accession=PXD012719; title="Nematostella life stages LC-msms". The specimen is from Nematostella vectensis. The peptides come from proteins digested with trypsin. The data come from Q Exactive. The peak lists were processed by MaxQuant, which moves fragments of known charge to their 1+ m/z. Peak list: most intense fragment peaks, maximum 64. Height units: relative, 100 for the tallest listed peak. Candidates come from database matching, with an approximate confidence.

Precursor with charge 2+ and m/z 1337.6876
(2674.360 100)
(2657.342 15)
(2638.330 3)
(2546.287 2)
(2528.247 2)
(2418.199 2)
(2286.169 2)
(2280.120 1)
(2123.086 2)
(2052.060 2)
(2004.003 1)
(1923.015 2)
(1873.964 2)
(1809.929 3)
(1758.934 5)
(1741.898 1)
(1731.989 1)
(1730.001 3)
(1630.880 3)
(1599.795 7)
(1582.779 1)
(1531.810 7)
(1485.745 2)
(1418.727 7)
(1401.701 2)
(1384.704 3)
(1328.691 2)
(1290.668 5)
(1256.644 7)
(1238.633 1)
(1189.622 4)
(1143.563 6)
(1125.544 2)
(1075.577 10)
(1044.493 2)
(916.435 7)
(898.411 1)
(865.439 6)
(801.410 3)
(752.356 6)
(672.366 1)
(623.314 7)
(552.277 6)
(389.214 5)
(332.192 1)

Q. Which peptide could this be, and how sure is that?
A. KQTGGSLEDQVIQTNPILEAYGNAK [firm]

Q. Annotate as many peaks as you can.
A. 2674.360 p, 1075.577 y10, 1256.644 b12, 1531.810 y14, 623.314 y6, 916.435 b9, 1418.727 y13, 1599.795 b15, 1143.563 b11, 552.277 y5, 865.439 y8, 752.356 y7, 1290.668 y12, 389.214 y4, 1758.934 y16, 1189.622 y11, 1384.704 b13, 1809.929 b17, 801.410 b8, 1630.880 y15, 1873.964 y17, 1401.701 y13-NH3, 1923.015 b18, 2052.060 b19, 1044.493 b10, 2123.086 b20, 2528.247 b24, 1485.745 b14, 1328.691 p-H2O^2+, 1125.544 b11-H2O, 2286.169 b21, 2418.199 y23, 2546.287 y24, 672.366 b7, 1582.779 b15-NH3, 332.192 y3, 1238.633 b12-H2O, 1741.898 y16-NH3